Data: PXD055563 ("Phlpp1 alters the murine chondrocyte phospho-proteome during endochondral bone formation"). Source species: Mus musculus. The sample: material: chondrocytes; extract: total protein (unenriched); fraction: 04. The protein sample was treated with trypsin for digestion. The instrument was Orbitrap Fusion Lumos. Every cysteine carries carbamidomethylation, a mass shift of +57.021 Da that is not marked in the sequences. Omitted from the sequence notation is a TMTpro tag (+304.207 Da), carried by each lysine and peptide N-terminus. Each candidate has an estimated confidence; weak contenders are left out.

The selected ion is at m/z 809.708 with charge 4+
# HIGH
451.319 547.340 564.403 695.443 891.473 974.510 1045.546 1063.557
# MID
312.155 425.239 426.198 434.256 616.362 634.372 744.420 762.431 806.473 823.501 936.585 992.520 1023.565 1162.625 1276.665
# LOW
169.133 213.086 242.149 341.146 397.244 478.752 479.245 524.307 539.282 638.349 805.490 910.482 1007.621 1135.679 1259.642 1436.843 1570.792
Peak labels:
mz,ion
242.149,internal LQ
312.155,internal PVD
425.239,internal PVDI
426.198,internal NPVD
434.256,b1
451.319,y1
524.307,internal PVDIV
547.340,b2
564.403,y2
616.362,b3-18
634.372,b3
695.443,y3
744.420,b4-18
762.431,b4
805.490,y4-18
806.473,y4-17
823.501,y4
891.473,b5
936.585,y5
974.510,b6-18
992.520,b6
1007.621,y6
1045.546,b7-18
1063.557,b7
1135.679,y7
1162.625,b8
1259.642,b9-17
1276.665,b9
1436.843,y10
1570.792,b12-17
Match: EISQETAVNPVDIVSTLQALQMLK
How sure: 99%
Chemical formula: C130[13C]14H245N31[15N]4O45S; Backbone bonds with an ion: 17 of 23; Species: Mus musculus; Precursor neutral mass: 3234.803 Da; Residues whose order the peaks leave open: P10-V14, S15-L17